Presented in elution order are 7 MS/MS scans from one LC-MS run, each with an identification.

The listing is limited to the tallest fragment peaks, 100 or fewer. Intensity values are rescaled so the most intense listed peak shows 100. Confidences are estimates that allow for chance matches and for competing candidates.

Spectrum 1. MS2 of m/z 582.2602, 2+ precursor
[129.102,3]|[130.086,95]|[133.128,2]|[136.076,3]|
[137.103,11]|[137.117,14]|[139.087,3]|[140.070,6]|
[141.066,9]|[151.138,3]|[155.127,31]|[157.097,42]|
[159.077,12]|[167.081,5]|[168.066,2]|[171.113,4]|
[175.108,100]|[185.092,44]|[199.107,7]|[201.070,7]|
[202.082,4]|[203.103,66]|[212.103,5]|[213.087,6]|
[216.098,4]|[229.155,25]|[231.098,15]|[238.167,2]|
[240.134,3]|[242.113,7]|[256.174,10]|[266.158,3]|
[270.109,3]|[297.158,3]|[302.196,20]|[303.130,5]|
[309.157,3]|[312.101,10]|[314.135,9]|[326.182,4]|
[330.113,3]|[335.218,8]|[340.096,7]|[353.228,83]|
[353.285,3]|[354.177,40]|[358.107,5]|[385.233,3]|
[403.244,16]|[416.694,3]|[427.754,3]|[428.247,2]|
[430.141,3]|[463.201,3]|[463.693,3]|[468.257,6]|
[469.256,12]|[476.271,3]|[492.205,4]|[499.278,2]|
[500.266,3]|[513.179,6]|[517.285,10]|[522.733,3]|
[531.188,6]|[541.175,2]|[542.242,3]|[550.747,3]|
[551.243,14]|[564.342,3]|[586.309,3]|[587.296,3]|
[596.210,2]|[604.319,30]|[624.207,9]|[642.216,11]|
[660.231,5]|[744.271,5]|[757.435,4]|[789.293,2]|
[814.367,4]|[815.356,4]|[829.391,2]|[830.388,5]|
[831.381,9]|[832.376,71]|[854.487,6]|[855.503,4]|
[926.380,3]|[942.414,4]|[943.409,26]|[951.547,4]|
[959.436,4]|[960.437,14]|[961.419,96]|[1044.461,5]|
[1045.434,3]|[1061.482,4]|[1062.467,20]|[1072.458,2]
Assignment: TTEC[+125.0477]SNTFK[+8.0142] - 90%
What each peak is:
y1-H2O 137.117
y1 155.127
a2 175.108
b2-H2O 185.092
internal SN 202.082
b2 203.103
internal TE-H2O 213.087
internal NT 216.098
internal TE 231.098
y2 302.196
internal SNT 303.130
b3-H2O 314.135
internal EC[+125.0477]-CO 330.113
internal EC[+125.0477]-H2O 340.096
internal EC[+125.0477] 358.107
y3-H2O 385.233
y3 403.244
y6 2+ 416.694
internal C[+125.0477]SN 430.141
y4-H2O 499.278
y4 517.285
y8-H2O 2+ 522.733
internal C[+125.0477]SNT 531.188
y5-H2O 586.309
y5-NH3 587.296
y5 604.319
y6-H2O 814.367
y6-NH3 815.356
y6 832.376
y7-H2O 943.409
y7 961.419
y8-H2O 1044.461
y8-NH3 1045.434
y8 1062.467

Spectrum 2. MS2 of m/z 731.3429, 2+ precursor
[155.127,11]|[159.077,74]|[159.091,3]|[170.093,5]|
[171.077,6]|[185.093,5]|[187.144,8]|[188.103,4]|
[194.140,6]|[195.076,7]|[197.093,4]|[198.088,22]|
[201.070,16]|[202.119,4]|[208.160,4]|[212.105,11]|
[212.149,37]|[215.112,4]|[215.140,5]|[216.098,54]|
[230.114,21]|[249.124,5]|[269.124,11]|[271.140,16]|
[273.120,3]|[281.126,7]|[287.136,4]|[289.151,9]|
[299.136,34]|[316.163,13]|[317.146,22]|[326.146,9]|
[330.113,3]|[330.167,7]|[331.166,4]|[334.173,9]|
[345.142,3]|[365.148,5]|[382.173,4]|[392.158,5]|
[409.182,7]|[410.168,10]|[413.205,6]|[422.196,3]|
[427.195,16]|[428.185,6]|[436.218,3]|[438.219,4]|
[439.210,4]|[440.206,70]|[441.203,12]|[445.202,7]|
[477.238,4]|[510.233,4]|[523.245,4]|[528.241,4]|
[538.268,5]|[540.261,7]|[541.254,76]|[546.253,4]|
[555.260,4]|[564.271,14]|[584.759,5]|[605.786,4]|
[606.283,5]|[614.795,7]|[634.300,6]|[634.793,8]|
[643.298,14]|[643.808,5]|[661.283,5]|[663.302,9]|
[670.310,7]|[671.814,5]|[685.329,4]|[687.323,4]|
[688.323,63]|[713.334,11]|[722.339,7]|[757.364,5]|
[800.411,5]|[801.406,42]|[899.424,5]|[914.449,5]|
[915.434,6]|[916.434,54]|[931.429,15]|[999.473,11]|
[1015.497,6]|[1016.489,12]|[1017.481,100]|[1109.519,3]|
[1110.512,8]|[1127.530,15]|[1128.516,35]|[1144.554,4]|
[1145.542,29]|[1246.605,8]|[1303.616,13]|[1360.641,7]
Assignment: TGGTQTDLFTC[+125.0477]GK[+8.0142] - 90%
What each peak is:
y1 155.127
b2 159.077
a3 188.103
y2-H2O 194.140
b3-H2O 198.088
internal TQ-CO 202.119
internal TQ-H2O 212.105
y2 212.149
b3 216.098
internal TQ 230.114
internal FT 249.124
internal GTQ-H2O 269.124
internal GTQ 287.136
a4 289.151
b4-H2O 299.136
b4 317.146
internal TC[+125.0477] 330.113
internal TDL 330.167
internal QTD 345.142
y3-H2O 422.196
b5-H2O 427.195
y3 440.206
b5 445.202
internal TDLF 477.238
y4-H2O 523.245
b6-H2O 528.241
y4 541.254
b6 546.253
y9-H2O 2+ 564.271
y10-H2O 2+ 614.795
y11-H2O 2+ 643.298
b7 661.283
y5-H2O 670.310
y12-H2O 2+ 671.814
y5 688.323
prec-H2O 2+ 722.339
y6 801.406
y7 916.434
y8-H2O 999.473
y8 1017.481
y9-H2O 1127.530
y9-NH3 1128.516
y9 1145.542
y11 1303.616
y12 1360.641

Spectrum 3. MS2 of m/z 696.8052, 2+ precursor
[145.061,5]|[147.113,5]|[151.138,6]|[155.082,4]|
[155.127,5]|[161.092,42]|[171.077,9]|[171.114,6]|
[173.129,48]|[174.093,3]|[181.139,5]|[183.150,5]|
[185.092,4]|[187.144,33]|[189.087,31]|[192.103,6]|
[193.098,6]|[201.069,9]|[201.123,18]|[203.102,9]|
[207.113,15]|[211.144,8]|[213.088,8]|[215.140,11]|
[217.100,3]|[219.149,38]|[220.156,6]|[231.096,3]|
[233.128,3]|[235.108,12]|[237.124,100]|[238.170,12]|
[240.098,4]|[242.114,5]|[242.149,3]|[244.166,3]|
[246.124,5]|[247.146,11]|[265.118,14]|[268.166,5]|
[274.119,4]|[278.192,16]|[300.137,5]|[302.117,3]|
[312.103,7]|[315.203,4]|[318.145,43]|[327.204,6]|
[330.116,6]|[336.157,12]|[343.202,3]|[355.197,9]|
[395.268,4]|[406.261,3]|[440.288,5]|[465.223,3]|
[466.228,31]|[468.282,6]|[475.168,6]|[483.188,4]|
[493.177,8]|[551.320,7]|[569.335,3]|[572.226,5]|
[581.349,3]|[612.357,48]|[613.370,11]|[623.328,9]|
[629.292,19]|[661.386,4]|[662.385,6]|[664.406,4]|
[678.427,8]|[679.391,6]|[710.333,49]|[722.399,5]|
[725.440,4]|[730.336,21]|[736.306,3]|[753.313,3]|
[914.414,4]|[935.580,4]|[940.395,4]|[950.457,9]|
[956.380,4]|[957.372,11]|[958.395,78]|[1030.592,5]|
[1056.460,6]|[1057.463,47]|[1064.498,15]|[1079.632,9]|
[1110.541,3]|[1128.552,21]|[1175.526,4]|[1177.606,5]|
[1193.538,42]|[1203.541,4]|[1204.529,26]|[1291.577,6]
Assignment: TSFVC[+125.0477]TYC[+125.0477]SK[+4.0251] - 90%
What each peak is:
y1 151.138
a2 161.092
b2-H2O 171.077
b2 189.087
y2-H2O 220.156
y2 238.170
b3-H2O 318.145
b3 336.157
y3 466.228
internal C[+125.0477]TY-H2O 475.168
internal C[+125.0477]TY 493.177
y4 629.292
y5 730.336
y6-H2O 940.395
y6 958.395
y7 1057.463
y8 1204.529
y9 1291.577

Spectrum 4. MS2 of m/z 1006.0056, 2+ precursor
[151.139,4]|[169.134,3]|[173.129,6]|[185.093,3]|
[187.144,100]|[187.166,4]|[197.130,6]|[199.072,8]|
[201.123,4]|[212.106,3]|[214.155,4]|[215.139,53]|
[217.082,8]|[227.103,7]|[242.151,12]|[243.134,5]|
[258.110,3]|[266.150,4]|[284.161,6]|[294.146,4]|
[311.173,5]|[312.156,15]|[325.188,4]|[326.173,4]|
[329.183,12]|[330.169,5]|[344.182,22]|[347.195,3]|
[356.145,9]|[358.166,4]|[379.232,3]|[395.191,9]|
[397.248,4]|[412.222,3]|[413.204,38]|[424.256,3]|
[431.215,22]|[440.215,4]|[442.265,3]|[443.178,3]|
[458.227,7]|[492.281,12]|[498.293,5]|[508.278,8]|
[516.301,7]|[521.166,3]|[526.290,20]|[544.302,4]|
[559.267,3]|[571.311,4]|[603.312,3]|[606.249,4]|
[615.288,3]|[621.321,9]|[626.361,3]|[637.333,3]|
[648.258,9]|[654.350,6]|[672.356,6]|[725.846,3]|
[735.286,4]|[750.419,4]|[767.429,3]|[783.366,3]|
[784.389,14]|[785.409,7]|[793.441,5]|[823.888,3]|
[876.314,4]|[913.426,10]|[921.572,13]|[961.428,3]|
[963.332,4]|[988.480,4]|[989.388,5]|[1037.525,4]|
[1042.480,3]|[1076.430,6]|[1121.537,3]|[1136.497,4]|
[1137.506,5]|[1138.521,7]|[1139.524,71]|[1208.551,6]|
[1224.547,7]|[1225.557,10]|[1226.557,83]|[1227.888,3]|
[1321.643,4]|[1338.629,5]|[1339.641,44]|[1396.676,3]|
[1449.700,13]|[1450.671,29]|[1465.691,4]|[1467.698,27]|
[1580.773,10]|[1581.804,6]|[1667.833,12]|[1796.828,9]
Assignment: TIESIQLSPEEYEC[+125.0477]LK[+4.0251] - 90%
What each peak is:
y1 151.139
internal SI-CO 173.129
internal SP 185.093
a2 187.144
b2-H2O 197.130
internal ES-H2O 199.072
internal SI 201.123
internal IQ-CO 214.155
b2 215.139
internal ES 217.082
internal PE 227.103
internal IQ 242.151
internal IE 243.134
internal SIQ-H2O 311.173
internal IES-H2O 312.156
b3-H2O 326.173
internal SIQ 329.183
internal IES 330.169
b3 344.182
internal PEE 356.145
b4-H2O 413.204
b4 431.215
internal SIQL 442.265
internal SPEE 443.178
internal ESIQ 458.227
y3 492.281
a5 516.301
b5-H2O 526.290
b5 544.302
y4-H2O 603.312
y4 621.321
b6-H2O 654.350
b6 672.356
y11-NH3 2+ 725.846
b7-H2O 767.429
y5 784.389
internal PEEYEC[+125.0477] 876.314
y6 913.426
y7 1042.480
y8 1139.524
y9-H2O 1208.551
y9 1226.557
y10-H2O 1321.643
y10 1339.641
y11-H2O 1449.700
y11-NH3 1450.671
y11 1467.698
y12 1580.773
y13 1667.833

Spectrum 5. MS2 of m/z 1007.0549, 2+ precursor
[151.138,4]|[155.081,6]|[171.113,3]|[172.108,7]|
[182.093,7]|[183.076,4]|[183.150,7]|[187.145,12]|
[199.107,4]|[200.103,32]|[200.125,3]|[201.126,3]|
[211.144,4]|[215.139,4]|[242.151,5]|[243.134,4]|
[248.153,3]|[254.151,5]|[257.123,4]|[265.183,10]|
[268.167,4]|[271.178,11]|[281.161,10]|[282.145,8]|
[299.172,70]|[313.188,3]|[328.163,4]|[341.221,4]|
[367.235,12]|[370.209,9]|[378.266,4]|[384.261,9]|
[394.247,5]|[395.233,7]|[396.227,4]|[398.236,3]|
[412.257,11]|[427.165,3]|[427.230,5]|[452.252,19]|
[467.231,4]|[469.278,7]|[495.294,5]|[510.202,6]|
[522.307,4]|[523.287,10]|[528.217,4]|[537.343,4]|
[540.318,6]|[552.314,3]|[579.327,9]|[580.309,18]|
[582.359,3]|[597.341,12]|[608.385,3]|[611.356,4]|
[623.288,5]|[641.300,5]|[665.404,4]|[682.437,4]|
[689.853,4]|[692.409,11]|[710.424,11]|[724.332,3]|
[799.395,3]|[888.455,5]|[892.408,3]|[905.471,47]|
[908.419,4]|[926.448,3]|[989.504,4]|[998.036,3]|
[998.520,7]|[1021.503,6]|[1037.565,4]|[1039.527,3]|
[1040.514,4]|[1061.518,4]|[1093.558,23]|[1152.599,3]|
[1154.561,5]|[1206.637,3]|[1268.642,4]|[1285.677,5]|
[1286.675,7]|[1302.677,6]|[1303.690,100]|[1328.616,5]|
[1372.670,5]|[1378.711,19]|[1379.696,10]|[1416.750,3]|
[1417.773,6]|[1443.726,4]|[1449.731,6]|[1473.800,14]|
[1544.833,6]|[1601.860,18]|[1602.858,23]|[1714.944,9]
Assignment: QAVLGAGLPISTPC[+125.0477]TTINK[+4.0251] - 90%
What each peak is:
y1 151.138
internal AV 171.113
a2 172.108
b2-H2O 182.093
b2-NH3 183.076
internal LP-CO 183.150
internal TI-CO 187.145
internal TP 199.107
b2 200.103
internal IS 201.126
internal LP 211.144
internal TI 215.139
internal LGA 242.151
y2-NH3 248.153
y2 265.183
internal GLP 268.167
a3 271.178
b3-H2O 281.161
b3-NH3 282.145
b3 299.172
internal AVLG 341.221
y3 378.266
a4 384.261
b4-H2O 394.247
b4-NH3 395.233
b4 412.257
internal TPC[+125.0477] 427.165
b5-NH3 452.252
b5 469.278
b6-H2O 522.307
b6-NH3 523.287
internal TPC[+125.0477]T 528.217
b6 540.318
b7-H2O 579.327
b7-NH3 580.309
b7 597.341
internal PC[+125.0477]TTI 641.300
b8-H2O 692.409
b8 710.424
internal PISTPC[+125.0477] 724.332
y7-NH3 888.455
y7 905.471
y8-NH3 989.504
y9 1093.558
y10 1206.637
y11-H2O 1285.677
y11-NH3 1286.675
y11 1303.690
y13 1473.800
y14 1544.833
y15 1601.860
y15 13C 1602.858
y16 1714.944

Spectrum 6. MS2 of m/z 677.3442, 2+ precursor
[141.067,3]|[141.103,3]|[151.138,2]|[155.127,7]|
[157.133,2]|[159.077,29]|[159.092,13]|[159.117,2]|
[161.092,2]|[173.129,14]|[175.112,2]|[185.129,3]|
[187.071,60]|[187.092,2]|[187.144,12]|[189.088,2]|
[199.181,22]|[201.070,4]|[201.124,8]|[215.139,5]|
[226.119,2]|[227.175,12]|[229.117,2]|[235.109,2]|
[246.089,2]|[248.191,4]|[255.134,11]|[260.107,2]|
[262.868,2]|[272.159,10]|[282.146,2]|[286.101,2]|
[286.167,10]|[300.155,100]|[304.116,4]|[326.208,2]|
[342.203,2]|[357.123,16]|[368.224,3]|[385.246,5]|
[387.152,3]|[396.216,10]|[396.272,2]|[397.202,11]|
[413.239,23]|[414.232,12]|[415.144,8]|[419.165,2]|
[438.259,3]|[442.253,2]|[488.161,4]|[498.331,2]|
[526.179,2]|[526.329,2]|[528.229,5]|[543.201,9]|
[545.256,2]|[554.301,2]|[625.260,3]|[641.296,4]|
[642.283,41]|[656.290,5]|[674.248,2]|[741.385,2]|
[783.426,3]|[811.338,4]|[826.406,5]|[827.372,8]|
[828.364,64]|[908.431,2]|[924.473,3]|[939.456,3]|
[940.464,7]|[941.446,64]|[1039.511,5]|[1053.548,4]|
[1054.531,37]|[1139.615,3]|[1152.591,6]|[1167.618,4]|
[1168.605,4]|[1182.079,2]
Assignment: DALLLWC[+125.0477]QMK[+8.0142] - 90%
What each peak is:
y1 155.127
internal AL-CO 157.133
a2 159.077
imm W 159.092
internal AL 185.129
b2 187.071
internal LL-CO 199.181
internal LL 227.175
internal QM 260.107
a3 272.159
b3-H2O 282.146
y2 286.167
b3 300.155
internal C[+125.0477]Q 357.123
a4 385.246
internal WC[+125.0477]-CO 387.152
y3-H2O 396.216
y3-NH3 397.202
b4 413.239
internal WC[+125.0477] 415.144
internal C[+125.0477]QM 488.161
a5 498.331
b5 526.329
internal LWC[+125.0477] 528.229
internal WC[+125.0477]Q 543.201
y4-NH3 625.260
y4 642.283
internal LWC[+125.0477]Q 656.290
y5-NH3 811.338
y5 828.364
b7 940.464
y6 941.446
y7 1054.531
y8 1167.618

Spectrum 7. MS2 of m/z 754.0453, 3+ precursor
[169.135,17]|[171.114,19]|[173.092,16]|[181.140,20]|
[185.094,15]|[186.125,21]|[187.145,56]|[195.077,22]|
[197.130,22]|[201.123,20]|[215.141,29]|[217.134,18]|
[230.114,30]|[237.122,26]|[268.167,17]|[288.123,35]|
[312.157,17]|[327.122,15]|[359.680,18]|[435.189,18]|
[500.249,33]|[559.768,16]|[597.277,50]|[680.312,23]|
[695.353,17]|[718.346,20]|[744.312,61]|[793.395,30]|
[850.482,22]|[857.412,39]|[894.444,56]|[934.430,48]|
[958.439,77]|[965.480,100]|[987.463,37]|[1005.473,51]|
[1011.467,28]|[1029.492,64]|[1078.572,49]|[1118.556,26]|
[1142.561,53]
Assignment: TQGNVFATDAILATLM[+15.9949]SC[+125.0477]TR[+6.0201] - 90%
What each peak is:
internal AT 173.092
y1 181.140
internal TL-CO 187.145
internal TL-H2O 197.130
internal TL 215.141
b2 230.114
internal FATD 435.189
b5 500.249
y4 597.277
y5-CH4SO 680.312
b7 718.346
y5 744.312
y6-CH4SO 793.395
y6 857.412
y7-CH4SO 894.444
b9 934.430
y7 958.439
y8-CH4SO 965.480
b10-H2O 987.463
b10 1005.473
y8-H2O 1011.467
y8 1029.492
y9-CH4SO 1078.572
b11 1118.556
y9 1142.561

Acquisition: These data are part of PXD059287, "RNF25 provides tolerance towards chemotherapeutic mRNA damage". The origin of the sample is Homo sapiens. Experimental condition: strain: HAP1; material: cells; dose: 5 µM; time: 4 hours; extract: diGly (ubiquitin remnant) peptide enrichment. The protease here was trypsin. These are HCD spectra acquired on Q Exactive Plus.